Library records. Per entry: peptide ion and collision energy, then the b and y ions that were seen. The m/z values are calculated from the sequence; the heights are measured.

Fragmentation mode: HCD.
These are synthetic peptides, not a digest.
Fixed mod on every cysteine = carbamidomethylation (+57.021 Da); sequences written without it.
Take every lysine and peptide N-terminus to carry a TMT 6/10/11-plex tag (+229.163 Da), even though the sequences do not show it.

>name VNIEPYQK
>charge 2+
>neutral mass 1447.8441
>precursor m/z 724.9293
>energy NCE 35
m/e,Rel. Int.,annotation
329.239,0.370,b1+
376.276,0.300,y1+
382.729,0.010,y4++
443.282,0.600,b2+
504.334,0.220,y2+
556.366,0.290,b3+
667.398,0.080,y3+
685.408,0.590,b4+
764.450,1.000,y4+
782.461,0.040,b5+
893.493,0.160,y5+
945.524,0.080,b6+
1006.577,0.070,y6+
1073.583,0.050,b7+
1120.620,0.180,y7+

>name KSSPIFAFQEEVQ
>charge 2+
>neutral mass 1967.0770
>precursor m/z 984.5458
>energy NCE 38
m/e,Rel. Int.,annotation
147.076,0.220,y1+
246.145,0.100,y2+
559.852,0.710,b6++
587.428,0.120,b1+
595.371,1.000,b7++
668.905,0.300,b8++
674.460,0.070,b2+
732.934,0.280,b9++
761.492,0.120,b3+
797.456,0.180,b10++
861.977,0.080,b11++
971.629,0.120,b5+
1118.697,0.120,b6+
1189.734,0.130,b7+
1336.803,0.060,b8+
1464.861,0.020,b9+

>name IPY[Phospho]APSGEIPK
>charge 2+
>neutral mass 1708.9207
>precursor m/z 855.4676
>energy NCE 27
m/e,Rel. Int.,annotation
343.254,1.000,b1+
376.276,0.020,y1+
473.328,0.400,y2+
586.413,0.060,y3+
683.337,0.010,b3+
684.344,0.240,y10++
715.455,0.010,y4+
754.374,0.050,b4+
772.477,0.030,y5+
956.561,0.080,y7+
1027.599,0.020,y8+
1124.523,0.040,b8+
1237.607,0.110,b9+
1367.681,0.480,y10+

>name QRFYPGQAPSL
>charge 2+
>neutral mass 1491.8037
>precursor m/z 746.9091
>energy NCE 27
m/e,Rel. Int.,annotation
219.134,0.080,y2+
316.187,1.000,y3+
358.229,0.030,b1+
387.224,0.190,y4+
489.772,0.040,b6++
514.330,0.040,b2+
553.801,0.330,b7++
589.319,0.800,b8++
637.846,0.200,b9++
661.398,0.030,b3+
669.357,0.260,y7+
681.362,0.390,b10++
824.462,0.300,b4+
832.420,0.050,y8+
978.536,0.030,b6+
1106.594,0.170,b7+
1177.632,0.510,b8+

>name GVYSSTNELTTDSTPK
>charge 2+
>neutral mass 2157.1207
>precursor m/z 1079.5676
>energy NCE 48
m/e,Rel. Int.,annotation
287.192,1.000,b1+
376.276,0.270,y1+
386.260,0.720,b2+
473.328,0.630,y2+
549.323,0.320,b3+
574.376,0.010,y3+
636.355,0.210,b4+
661.408,0.040,y4+
723.387,0.110,b5+
824.435,0.060,b6+
938.478,0.090,b7+
1067.521,0.050,b8+
1180.605,0.010,b9+

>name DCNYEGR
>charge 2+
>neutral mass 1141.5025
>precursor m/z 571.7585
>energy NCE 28
m/e,Rel. Int.,annotation
175.119,0.270,y1+
232.140,1.000,y2+
345.197,0.410,b1+
361.183,0.030,y3+
505.228,0.070,b2+
524.246,0.050,y4+
619.271,0.320,b3+
638.289,0.050,y5+
782.334,0.330,b4+
798.320,0.520,y6+
911.377,1.000,b5+
968.398,0.260,b6+

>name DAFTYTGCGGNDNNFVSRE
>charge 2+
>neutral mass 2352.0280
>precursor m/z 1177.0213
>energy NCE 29
m/e,Rel. Int.,annotation
304.162,0.070,y2+
345.197,0.990,b1+
391.194,0.200,y3+
416.234,0.590,b2+
490.262,0.130,y4+
563.303,0.680,b3+
637.330,0.120,y5+
664.350,0.660,b4+
751.373,0.090,y6+
827.414,0.400,b5+
865.416,1.000,y7+
928.461,0.330,b6+
980.443,0.070,y8+
985.483,0.130,b7+
1094.486,0.060,y9+
1103.495,0.290,b18++
1145.513,0.170,b8+
1151.508,0.080,y10+
1202.535,0.070,b9+
1208.529,0.190,y11+
1259.556,0.040,b10+
1368.560,0.070,y12+
1373.599,0.050,b11+
1425.581,0.290,y13+
1488.626,0.360,b12+
1526.629,0.260,y14+
1602.669,0.030,b13+
1689.692,0.170,y15+
1716.712,0.040,b14+
1790.740,0.150,y16+
1937.808,0.060,y17+
1962.849,0.030,b16+

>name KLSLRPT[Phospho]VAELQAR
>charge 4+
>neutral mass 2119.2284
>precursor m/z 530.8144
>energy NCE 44
m/e,Rel. Int.,annotation
175.119,1.000,y1+
246.156,0.160,y2+
294.218,0.200,b1++
350.760,0.200,b2++
352.915,0.260,b5+++
374.215,0.170,y3+
385.266,0.200,b6+++
394.276,0.610,b3++
450.818,0.390,b4++
487.299,0.650,y4+
528.868,0.100,b5++
545.320,0.060,b10+++
577.395,0.060,b6++
616.341,0.380,y5+
687.378,0.590,y6+
717.436,0.060,b8++
786.447,0.300,y7+

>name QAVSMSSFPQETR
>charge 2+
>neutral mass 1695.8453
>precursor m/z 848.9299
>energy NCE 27
m/e,Rel. Int.,annotation
175.119,0.240,y1+
276.167,0.860,y2+
358.229,1.000,b1+
429.266,0.690,b2+
528.334,0.880,b3+
615.366,0.270,b4+
630.321,0.450,y5+
746.407,0.260,b5+
777.389,0.160,y6+
833.439,0.200,b6+
864.421,0.170,y7+
920.471,0.190,b7+
951.453,0.260,y8+
1067.539,0.600,b8+
1082.494,0.220,y9+
1169.526,0.640,y10+
1268.594,0.300,y11+
1292.651,0.070,b10+
1339.631,0.480,y12+
1421.693,0.310,b11+

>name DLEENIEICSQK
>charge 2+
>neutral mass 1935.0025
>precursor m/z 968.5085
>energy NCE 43
m/e,Rel. Int.,annotation
345.197,1.000,b1+
376.276,0.270,y1+
458.281,0.280,b2+
504.334,0.090,y2+
587.324,0.390,b3+
591.366,0.130,y3+
716.366,0.300,b4+
751.397,0.130,y4+
830.409,0.410,b5+
864.481,0.060,y5+
943.493,0.100,b6+
993.524,0.040,y6+
1072.536,0.120,b7+
1106.608,0.010,y7+
1185.620,0.020,b8+
1220.651,0.010,y8+

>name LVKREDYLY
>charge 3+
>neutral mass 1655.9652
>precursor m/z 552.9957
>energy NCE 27
m/e,Rel. Int.,annotation
182.081,1.000,y1+
295.165,0.333,y2+
343.254,0.111,b1+
542.866,0.111,b5++
600.379,0.889,b6++
657.866,0.222,y8++
681.911,0.444,b7++
738.453,0.666,b8++

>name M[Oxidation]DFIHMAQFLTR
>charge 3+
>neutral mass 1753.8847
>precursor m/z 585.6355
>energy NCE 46
m/e,Rel. Int.,annotation
175.119,0.731,y1+
276.167,0.192,y2+
377.206,0.115,b1+
389.251,0.115,y3+
445.226,0.115,b5++
492.233,1.000,b2+
502.261,0.077,y8++
536.319,0.231,y4+
639.301,0.808,b3+
664.378,0.269,y5+
735.415,0.961,y6+
752.385,0.500,b4+
866.455,0.923,y7+
1003.514,0.231,y8+

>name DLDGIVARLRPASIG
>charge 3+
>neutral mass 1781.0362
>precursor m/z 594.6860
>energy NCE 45
m/e,Rel. Int.,annotation
189.123,0.100,y2+
276.155,0.020,y3+
345.197,0.360,b1+
444.245,0.090,y5+
458.281,0.190,b2+
520.322,0.040,y10++
535.314,0.080,b8++
573.308,0.620,b3+
576.864,0.020,y11++
591.856,0.050,b9++
600.346,0.080,y6+
605.375,0.550,y12++
630.330,1.000,b4+
662.888,0.040,y13++
713.430,0.140,y7+
718.433,0.030,b11++
719.430,0.160,y14++
743.414,0.370,b5+
753.951,0.020,b12++
842.482,0.080,b6+
913.519,0.050,b7+